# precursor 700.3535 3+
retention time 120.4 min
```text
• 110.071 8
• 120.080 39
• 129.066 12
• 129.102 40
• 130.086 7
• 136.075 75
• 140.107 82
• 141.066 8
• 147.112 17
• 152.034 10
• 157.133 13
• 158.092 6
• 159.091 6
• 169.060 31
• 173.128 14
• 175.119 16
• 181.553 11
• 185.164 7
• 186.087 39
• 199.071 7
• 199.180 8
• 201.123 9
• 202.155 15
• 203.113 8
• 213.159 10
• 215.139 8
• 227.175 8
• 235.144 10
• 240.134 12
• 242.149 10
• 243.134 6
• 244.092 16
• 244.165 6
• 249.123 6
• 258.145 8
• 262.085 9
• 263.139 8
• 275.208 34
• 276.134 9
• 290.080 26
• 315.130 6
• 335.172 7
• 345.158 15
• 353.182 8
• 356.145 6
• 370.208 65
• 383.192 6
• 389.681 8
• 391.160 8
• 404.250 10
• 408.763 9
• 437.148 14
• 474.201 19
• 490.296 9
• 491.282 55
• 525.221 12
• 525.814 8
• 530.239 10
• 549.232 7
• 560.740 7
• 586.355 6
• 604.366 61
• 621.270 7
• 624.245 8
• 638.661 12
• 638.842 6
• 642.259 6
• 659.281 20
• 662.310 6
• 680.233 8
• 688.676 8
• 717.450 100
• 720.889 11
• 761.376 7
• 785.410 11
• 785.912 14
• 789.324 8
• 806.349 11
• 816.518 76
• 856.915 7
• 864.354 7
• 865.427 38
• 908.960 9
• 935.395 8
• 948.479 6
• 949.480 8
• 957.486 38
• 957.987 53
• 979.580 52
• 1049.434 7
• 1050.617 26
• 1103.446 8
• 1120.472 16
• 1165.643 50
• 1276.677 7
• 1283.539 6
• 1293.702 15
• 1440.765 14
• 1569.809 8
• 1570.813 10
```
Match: GQK[Propionyl]C[Carbamidomethyl]EFQDAYVLLSEKK
P(correct): 0.90
PTMs: propionylation on K3 and carbamidomethylation on C4; Elemental formula: C93H147N23O30S; Theoretical neutral mass: 2098.0405 Da; Measured neutral mass: 2098.039 Da; Residues whose order the peaks leave open: G1-Q2
Explained peaks: 147.112 y1, 275.208 y2, 404.250 y3, 491.282 y4, 604.366 y5, 717.450 y6, 816.518 y7, 408.763 y7²⁺, 979.580 y8, 490.296 y8²⁺, 1050.617 y9, 525.814 y9²⁺, 1165.643 y10, 1293.702 y11, 1440.765 y12, 720.889 y12²⁺, 1569.809 y13, 785.410 y13²⁺, 865.427 y14²⁺, 957.486 y15²⁺, 638.661 y15³⁺, 186.087 b2, 370.208 b3, 530.239 b4, 659.281 b5, 806.349 b6, 1049.434 b8, 525.221 b8²⁺, 1120.472 b9, 560.740 b9²⁺, 1283.539 b10, 129.102 y1-H2O, 130.086 y1-NH3, 586.355 y5-H2O, 1276.677 y11-NH3, 638.842 y11-NH3²⁺, 856.915 y14-NH3²⁺, 948.479 y15-H2O²⁺, 169.060 b2-NH3, 353.182 b3-NH3, 789.324 b6-NH3, 1103.446 b9-NH3, 158.092 a2, 173.128 LS-CO internal, 185.164 VL-CO internal, 199.180 LL-CO internal, 201.123 LS internal, 213.159 VL internal, 227.175 LL internal, 235.144 YV-CO internal, 240.134 EK-H2O internal, 244.092 QD internal, 258.145 EK internal, 262.085 C[Carbamidomethyl]E-CO internal, 263.139 YV internal, 276.134 FQ internal, 290.080 C[Carbamidomethyl]E internal, 315.130 QDA internal, 345.158 K[Propionyl]C[Carbamidomethyl] internal, 391.160 FQD internal, 437.148 C[Carbamidomethyl]EF internal, 474.201 K[Propionyl]C[Carbamidomethyl]E internal, 621.270 K[Propionyl]C[Carbamidomethyl]EF internal, 120.080 Imm-F, 136.075 Imm-Y, 785.912 y13²⁺ M+1, 957.987 y15²⁺ M+1, 1570.813 y13 M+1

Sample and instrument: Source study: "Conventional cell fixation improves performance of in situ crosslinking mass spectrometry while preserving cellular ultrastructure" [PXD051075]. Species in the dataset: Escherichia coli and Homo sapiens. Experimental condition: strain: A549; material: cells; treatment: 4% formaldehyde fixation; dose: 1 mM labeling reagent; time: 30 min labeling; medium: Ham's F-12K with 10% FBS. Proteolysis was carried out with trypsin. Recorded with HCD fragmentation (instrument: Orbitrap Eclipse).